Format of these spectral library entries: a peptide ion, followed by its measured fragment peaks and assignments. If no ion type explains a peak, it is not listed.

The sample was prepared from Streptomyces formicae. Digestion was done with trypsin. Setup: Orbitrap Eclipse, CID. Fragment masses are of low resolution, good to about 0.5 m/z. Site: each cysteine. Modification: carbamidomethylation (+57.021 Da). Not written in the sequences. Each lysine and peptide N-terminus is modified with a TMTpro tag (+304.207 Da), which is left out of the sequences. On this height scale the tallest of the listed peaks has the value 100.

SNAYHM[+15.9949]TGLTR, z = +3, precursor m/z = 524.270
(416.26;64.7) y(7)++; (439.14;86.1) b(5)++;
(497.71;34.7) y(8)++; (506.25;91.2) b(2)+;
(512.70;66.6) b(6)++; (518.32;100.0) p-H2O+++;
(547.28;44.8) y(5)+; (577.28;51.7) b(3)+;
(694.29;49.1) y(6)+; (695.20;21.3) y(6)+ 13C;
(740.38;84.3) b(4)+; (741.48;16.3) b(4)+ 13C;
(831.39;27.8) y(7)+
Posterior probability: 99%